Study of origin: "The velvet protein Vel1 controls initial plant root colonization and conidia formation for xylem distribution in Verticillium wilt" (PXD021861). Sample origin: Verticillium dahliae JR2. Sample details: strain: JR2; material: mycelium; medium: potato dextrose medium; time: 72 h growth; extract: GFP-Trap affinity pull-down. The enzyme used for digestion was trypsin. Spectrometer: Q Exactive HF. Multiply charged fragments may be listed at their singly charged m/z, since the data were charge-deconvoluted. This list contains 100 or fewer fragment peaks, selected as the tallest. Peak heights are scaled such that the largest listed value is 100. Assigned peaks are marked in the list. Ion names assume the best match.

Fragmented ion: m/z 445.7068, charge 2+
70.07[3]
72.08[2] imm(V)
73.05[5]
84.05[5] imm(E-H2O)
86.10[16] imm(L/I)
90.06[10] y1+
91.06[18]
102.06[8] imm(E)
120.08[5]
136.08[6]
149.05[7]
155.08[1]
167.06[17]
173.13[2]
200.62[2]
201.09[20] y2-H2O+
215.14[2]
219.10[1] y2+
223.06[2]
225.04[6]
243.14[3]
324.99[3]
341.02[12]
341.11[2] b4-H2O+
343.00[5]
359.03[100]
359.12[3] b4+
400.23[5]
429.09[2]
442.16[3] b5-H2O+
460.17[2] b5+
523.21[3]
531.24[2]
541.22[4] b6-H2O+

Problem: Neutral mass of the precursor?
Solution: 889.399 Da, found by subtracting 1.00728 from the m/z and multiplying the difference by 2.

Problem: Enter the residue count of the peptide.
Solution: 9 amino acid residues.

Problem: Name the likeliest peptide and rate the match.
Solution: GN(+0.98)GETVIEA (prob. 0.95)

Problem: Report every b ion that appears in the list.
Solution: b4 and b5.

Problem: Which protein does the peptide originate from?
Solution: HpcH/HpaI aldolase/citrate lyase domain-containing protein (BJF96_g15, A0A2J8CHM9), residues 323 to 331.